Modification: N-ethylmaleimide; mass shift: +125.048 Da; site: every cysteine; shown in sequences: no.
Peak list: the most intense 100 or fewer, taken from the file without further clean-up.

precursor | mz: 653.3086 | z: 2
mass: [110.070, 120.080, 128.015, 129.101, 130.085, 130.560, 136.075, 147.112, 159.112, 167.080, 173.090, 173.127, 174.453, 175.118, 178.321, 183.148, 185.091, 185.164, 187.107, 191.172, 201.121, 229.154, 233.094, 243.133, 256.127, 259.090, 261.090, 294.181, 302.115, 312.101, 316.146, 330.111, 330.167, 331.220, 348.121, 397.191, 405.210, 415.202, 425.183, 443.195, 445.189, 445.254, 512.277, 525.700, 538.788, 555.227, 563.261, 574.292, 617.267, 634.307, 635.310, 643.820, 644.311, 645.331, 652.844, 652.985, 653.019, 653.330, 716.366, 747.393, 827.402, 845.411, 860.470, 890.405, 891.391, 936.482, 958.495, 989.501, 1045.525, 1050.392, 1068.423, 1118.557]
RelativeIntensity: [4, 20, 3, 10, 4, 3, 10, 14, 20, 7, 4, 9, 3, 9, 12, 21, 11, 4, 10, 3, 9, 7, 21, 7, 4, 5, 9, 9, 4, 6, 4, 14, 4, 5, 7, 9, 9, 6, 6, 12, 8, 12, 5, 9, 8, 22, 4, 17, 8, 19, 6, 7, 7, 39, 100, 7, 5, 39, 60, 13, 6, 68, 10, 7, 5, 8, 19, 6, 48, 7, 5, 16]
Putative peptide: EMSLEAAEQAAR
Estimated probability: 99%
Elemental formula: C52H88N16O21S
Calculated mass: 1304.6031 Da
Intensity explained: 39%
Backbone bonds with an ion: 8 of 11
Peaks accounted for: {"175.118": "y1+", "445.254": "y4+", "574.292": "y5+", "645.331": "y6+", "716.366": "y7+", "845.411": "y8+", "958.495": "y9+", "1045.525": "y10+", "261.090": "b2+", "348.121": "b3+", "827.402": "y8-H2O+", "330.111": "b3-H2O+", "443.195": "b4-H2O+", "233.094": "a2+", "173.127": "internal SL-CO", "201.121": "internal SL", "243.133": "internal LE", "330.167": "internal SLE"}

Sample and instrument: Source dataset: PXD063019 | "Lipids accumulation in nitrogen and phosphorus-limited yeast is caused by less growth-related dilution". Species in the dataset: Yarrowia lipolytica and Rhodotorula toruloides. Recorded for this sample: strain: IFO0880; material: cells; method: label-free data-dependent acquisition, Orbitrap Fusion Lumos. Proteolytic enzyme: trypsin. The method of fragmentation was HCD.